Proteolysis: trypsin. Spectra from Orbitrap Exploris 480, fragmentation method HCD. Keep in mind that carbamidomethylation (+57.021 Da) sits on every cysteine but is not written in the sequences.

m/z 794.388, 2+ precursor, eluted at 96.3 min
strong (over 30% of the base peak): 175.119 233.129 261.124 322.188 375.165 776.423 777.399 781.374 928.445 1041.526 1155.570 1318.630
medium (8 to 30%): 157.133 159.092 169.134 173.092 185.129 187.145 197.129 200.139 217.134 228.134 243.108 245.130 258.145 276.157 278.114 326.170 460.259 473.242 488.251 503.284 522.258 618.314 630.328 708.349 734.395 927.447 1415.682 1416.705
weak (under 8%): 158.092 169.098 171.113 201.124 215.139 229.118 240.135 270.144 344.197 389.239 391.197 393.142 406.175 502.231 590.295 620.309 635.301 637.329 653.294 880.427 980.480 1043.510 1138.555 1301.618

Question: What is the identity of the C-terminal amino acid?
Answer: Lysine (K).

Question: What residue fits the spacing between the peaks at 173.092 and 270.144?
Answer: Gap of 97.052 observed, consistent with residue mass 97.053 for proline (P).

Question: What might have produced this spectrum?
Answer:
  TAPYNLFYDNLEK (confidence 99%)

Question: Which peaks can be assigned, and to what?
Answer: 173.092 = b2, 258.145 = y2-H2O, 270.144 = b3, 276.157 = y2, 375.165 = internal PYN, 389.239 = y3, 391.197 = y6^2, 393.142 = internal YDN, 488.251 = internal PYNL, 503.284 = y4, 618.314 = y5, 708.349 = y11^2, 781.374 = y6, 928.445 = y7, 1041.526 = y8, 1138.555 = y9-NH3, 1155.570 = y9, 1301.618 = y10-NH3, 1318.630 = y10, 1415.682 = y11

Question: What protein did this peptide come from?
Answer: C-CAP/cofactor C-like domain-containing protein (A0A8R2M1H5), residues 324 to 336; number of other genes with the same peptide: 1.

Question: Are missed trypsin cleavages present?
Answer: No site was missed.

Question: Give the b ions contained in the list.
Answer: b2 and b3.

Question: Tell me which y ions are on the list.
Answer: y2, y3, y4, y5, y6, y7, y8, y9, y10 and y11.